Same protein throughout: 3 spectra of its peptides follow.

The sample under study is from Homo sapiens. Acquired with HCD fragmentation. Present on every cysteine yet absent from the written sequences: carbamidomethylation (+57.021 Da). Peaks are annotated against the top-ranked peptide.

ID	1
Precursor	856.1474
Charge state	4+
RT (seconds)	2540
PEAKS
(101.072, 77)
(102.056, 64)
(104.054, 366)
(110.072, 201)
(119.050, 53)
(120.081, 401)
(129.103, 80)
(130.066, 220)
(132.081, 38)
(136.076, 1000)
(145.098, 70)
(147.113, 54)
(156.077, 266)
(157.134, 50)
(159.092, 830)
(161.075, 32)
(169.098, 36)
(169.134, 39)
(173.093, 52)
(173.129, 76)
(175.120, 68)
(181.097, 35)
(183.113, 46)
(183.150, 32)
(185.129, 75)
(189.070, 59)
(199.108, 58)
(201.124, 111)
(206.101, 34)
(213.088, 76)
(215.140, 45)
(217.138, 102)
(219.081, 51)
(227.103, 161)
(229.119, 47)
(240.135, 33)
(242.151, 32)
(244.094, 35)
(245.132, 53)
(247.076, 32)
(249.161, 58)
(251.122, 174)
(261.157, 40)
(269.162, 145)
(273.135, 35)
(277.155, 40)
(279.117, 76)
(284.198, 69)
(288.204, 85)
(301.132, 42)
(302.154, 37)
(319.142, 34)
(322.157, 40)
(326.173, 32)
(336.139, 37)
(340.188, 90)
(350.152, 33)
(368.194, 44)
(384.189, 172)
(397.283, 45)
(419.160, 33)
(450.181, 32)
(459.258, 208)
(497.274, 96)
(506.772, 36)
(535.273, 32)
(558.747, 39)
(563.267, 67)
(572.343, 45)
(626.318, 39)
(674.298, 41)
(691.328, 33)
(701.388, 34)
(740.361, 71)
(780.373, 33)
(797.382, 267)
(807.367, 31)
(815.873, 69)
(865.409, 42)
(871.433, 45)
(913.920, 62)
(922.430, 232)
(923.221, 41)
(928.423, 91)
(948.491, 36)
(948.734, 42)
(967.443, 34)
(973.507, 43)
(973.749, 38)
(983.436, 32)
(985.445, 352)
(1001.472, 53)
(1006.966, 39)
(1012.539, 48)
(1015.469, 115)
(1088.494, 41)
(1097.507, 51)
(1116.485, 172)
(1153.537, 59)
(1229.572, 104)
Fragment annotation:
ion	m/z
Imm-Q	101.072
Imm-E	102.056
Imm-M	104.054
Imm-H	110.072
Imm-F	120.081
Imm-Y	136.076
y1	156.077
Imm-W	159.092
int(MG-CO)	161.075
int(MG)	189.070
int(EV-CO)	201.124
int(LT)	215.140
int(LM-CO)	217.138
int(EV)	229.119
y4-H2O^2	240.135
int(LQ)	242.151
int(NE)	244.094
int(LM)	245.132
int(YL-CO)	249.161
a2	251.122
y2	269.162
int(NW-CO)	273.135
int(YL)	277.155
b2	279.117
int(NW)	301.132
int(LMG)	302.154
int(FGN)	319.142
int(WY-CO)	322.157
b3	336.139
int(WY)	350.152
y3	384.189
b4	450.181
y4	497.274
a5	535.273
y10^2	558.747
b5	563.267
y5	626.318
b6-NH3	674.298
b6	691.328
y6	740.361
y7	797.382
b15-NH3^2	807.367
b15^2	815.873
b16^2	865.409
b17-NH3^2	913.920
b17^2	922.430
y8	928.423
y9-H2O	967.443
y9	985.445
b18-NH3^2	1006.966
b18^2	1015.469
b19-NH3^2	1088.494
y29^3	1097.507
y10	1116.485
b20^2	1153.537
y11	1229.572
Best hit: MFGNLQGLTMHVGDEVNWYLMGMGNEIDLH
Probability: 99%

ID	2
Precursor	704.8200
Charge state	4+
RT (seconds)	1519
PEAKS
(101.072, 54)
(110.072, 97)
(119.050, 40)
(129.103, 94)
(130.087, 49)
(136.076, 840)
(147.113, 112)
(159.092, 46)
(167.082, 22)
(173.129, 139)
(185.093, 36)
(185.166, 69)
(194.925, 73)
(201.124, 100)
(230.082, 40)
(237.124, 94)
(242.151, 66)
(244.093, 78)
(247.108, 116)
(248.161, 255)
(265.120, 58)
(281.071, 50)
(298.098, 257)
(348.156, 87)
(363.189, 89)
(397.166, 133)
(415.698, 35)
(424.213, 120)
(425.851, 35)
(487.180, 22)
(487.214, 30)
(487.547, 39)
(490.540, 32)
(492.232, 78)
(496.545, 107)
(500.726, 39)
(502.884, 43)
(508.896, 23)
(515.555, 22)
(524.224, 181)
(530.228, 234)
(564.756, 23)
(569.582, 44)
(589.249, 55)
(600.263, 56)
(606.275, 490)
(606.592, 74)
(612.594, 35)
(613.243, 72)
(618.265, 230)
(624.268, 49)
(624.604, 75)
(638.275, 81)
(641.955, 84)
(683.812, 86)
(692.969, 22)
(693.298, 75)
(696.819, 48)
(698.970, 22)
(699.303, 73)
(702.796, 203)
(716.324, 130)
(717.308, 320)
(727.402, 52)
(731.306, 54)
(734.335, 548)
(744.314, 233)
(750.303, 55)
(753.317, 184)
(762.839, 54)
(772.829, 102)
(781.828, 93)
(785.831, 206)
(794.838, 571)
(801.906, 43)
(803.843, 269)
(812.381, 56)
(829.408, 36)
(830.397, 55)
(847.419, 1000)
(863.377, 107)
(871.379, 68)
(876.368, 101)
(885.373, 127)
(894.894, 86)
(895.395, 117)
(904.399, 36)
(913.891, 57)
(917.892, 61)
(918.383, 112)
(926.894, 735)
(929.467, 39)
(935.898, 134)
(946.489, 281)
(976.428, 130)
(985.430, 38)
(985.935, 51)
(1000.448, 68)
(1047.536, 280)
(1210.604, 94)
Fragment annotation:
ion	m/z
Imm-Q	101.072
Imm-H	110.072
y1-H2O	129.103
y1-NH3	130.087
Imm-Y	136.076
y1	147.113
int(VT-CO)	173.129
int(VT)	201.124
int(TY-CO)	237.124
int(LQ)	242.151
int(NE)	244.093
int(TY-H2O)	247.108
y2	248.161
int(TY)	265.120
b2	298.098
y3	363.189
b3	397.166
y7-NH3^2	415.698
y7^2	424.213
b11^3	425.851
int(QNED)	487.180
y4	492.232
b8^2	500.726
b10^2	564.756
y5-NH3	589.249
y5	606.275
b5	613.243
b16^3	624.268
b16^3 M+1	624.604
b11^2	638.275
b12^2	702.796
y6-H2O	716.324
y6-NH3	717.308
y6	734.335
b13-H2O^2	744.314
b6	750.303
b13^2	753.317
b14-H2O^2	794.838
b14^2	803.843
y7-H2O	829.408
y7-NH3	830.397
y7	847.419
b15-H2O^2	876.368
b15^2	885.373
b16-H2O^2	926.894
y8-NH3	929.467
b16^2	935.898
y8	946.489
b17-H2O^2	976.428
b17^2	985.430
b17^2 M+1	985.935
b8	1000.448
y9	1047.536
y10	1210.604
Best hit: CHVTDHIHAGM(+15.99)ETTYTVLQNEDTK
Probability: 90%

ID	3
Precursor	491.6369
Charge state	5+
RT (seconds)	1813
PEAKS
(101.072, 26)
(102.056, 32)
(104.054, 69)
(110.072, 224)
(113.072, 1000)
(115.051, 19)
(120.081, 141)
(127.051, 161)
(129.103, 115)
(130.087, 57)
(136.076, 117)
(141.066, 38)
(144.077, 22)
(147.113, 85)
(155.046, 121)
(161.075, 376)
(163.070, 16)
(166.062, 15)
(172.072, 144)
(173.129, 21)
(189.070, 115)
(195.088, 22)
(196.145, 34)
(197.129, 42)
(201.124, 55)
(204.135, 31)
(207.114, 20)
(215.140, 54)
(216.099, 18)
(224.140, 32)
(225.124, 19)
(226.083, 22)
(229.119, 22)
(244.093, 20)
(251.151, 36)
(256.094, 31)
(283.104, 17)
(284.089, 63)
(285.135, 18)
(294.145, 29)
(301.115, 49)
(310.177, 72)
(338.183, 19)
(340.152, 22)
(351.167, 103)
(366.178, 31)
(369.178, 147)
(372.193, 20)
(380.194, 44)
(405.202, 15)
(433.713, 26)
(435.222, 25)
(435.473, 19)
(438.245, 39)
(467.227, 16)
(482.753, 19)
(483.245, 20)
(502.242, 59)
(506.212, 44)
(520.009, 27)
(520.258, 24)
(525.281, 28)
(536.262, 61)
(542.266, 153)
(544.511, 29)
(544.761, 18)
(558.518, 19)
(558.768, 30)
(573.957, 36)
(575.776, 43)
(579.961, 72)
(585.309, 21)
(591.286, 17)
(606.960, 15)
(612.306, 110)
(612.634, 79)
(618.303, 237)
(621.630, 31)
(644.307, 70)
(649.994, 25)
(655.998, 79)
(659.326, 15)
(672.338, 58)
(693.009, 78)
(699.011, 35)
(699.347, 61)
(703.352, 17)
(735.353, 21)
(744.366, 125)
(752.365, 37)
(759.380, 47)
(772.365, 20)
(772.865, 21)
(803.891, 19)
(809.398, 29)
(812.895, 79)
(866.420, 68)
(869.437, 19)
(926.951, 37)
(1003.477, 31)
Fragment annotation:
ion	m/z
Imm-Q	101.072
Imm-E	102.056
Imm-M	104.054
Imm-H	110.072
Imm-F	120.081
y1-H2O	129.103
y1-NH3	130.087
Imm-Y	136.076
int(GN-CO)	144.077
y1	147.113
a2	161.075
int(GN)	172.072
int(TV-CO)	173.129
b2	189.070
int(HG)	195.088
int(TV)	201.124
int(NE-CO)	216.099
int(NE-H2O)	226.083
int(ID)	229.119
int(NE)	244.093
int(LH)	251.151
int(GNE-H2O)	283.104
int(HF)	285.135
int(GNE)	301.115
y2	310.177
int(HTV)	338.183
int(DLH)	366.178
y6^2	405.202
y7^2	433.713
int(DLHT)	467.227
y8^2	502.242
y13^3	542.266
y9^2	575.776
y14^3	579.961
y4	585.309
y15^3	618.303
y10^2	644.307
y16^3	655.998
y5	672.338
y17^3	699.011
y17^3 M+1	699.347
y12-H2O^2	735.353
y12^2	744.366
y13-H2O^2	803.891
y6	809.398
y13^2	812.895
y7	866.420
y14^2	869.437
y15^2	926.951
y8	1003.477
Best hit: GMGNEIDLHTVHFHGHSFQYK
Probability: 99%

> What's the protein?
Ceruloplasmin (CP, P00450).

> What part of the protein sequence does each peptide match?
MFGNLQGLTMHVGDEVNWYLMGMGNEIDLH (965-994), GMGNEIDLHTVHFHGHSFQYK (986-1006), CHVTDHIHAGMETTYTVLQNEDTK (1040-1063).

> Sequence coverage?
66 of its 1065 residues (6%).